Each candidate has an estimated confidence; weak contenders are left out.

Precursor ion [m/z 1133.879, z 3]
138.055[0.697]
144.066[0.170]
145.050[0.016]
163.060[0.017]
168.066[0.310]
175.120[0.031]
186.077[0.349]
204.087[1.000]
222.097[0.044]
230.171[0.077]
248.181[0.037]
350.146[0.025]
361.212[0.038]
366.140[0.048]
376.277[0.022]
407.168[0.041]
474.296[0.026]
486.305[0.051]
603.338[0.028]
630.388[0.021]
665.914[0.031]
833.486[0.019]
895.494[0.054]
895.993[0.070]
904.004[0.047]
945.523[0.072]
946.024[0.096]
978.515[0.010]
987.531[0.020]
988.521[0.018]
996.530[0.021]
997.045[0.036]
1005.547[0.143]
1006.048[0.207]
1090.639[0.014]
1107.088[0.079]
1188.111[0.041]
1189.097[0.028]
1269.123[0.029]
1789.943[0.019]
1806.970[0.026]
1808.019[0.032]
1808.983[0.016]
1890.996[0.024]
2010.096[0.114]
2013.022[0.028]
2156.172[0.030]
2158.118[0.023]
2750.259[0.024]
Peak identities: 204.09 (oxonium HexNAc) | 138.06 (oxonium HexNAc fragment) | 186.08 (oxonium HexNAc-H2O) | 168.07 (oxonium HexNAc-2H2O) | 1006.05 (Y1^2+ M+1) | 144.07 (oxonium HexNAc fragment) | 1005.55 (Y1^2+) | 2010.10 (Y1) | 1107.09 (Y2^2+) | 230.17 (cleaved tag) | 486.31 (y4) | 366.14 (oxonium HexHexNAc) | 904.00 (Y0^2+) | 1188.11 (Y3^2+) | 361.21 (b1) | 175.12 (y1) | 603.34 (b3) | 474.30 (b2) | 833.49 (y7)
Proposed sequence: [TMT6plex]-MIENGSLSFLPTLR, glycosylated (about 1591 Da of glycan, composition uncertain), taking the precursor as the M+2 isotope peak
P(correct): 90%
Measured neutral mass: 3398.615 Da

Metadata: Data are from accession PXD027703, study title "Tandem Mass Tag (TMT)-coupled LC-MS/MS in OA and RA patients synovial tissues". Derived from Homo sapiens. The sample: run type: fraction series; material: synovial tissue; mixed groups: rheumatoid arthritis pools and osteoarthritis pools; extract: high pH reversed-phase peptide fraction. The peptides result from digestion with trypsin. The peptide ions were fragmented by HCD; the mass spectrometer was Q Exactive.